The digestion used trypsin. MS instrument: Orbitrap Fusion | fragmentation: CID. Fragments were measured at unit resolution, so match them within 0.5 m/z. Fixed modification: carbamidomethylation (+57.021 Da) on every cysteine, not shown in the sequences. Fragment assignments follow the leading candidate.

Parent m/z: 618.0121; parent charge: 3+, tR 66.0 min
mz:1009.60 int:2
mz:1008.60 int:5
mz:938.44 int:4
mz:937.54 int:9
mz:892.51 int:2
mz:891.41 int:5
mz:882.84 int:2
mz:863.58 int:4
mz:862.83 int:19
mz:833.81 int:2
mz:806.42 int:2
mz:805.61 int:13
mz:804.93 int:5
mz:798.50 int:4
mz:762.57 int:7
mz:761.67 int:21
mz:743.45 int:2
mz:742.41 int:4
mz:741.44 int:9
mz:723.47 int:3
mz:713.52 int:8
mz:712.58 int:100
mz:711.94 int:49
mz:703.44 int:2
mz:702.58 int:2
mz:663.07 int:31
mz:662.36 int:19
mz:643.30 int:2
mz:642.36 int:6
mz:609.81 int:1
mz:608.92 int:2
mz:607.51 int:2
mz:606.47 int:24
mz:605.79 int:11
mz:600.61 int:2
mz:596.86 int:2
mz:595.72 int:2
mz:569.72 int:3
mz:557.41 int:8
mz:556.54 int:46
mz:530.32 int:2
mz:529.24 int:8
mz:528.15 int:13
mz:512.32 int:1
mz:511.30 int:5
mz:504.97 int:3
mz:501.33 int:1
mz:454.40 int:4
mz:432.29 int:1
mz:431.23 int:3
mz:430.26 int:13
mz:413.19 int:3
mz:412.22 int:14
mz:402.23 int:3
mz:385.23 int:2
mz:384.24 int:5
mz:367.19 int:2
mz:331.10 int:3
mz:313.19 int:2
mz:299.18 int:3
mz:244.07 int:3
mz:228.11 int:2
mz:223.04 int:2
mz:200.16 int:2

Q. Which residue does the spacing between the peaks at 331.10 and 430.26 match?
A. They sit 99.16 apart, and that matches valine (V) (residue mass 99.07).

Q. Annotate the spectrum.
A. 711.94 is y13++, 556.54 is y10++, 761.67 is y14++, 862.83 is y16++, 662.36 is y12++, 412.22 is b5-H2O+, 528.15 is y9++, 430.26 is b5+, 605.79 is y11++, 741.44 is b8+, 642.36 is b7+, 804.93 is y15++, 511.30 is b6-H2O+, 798.50 is b9+, 454.40 is y8++, 742.41 is b8+ iso1, 431.23 is b5+ iso1, 331.10 is b4+, 413.19 is b5-H2O+ iso1, 723.47 is b8-H2O+, 244.07 is b3+, 643.30 is b7+ iso1, 512.32 is b6-H2O+ iso1

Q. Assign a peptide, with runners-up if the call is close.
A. AGDSVVLVGFGTFAVKER, probability 99%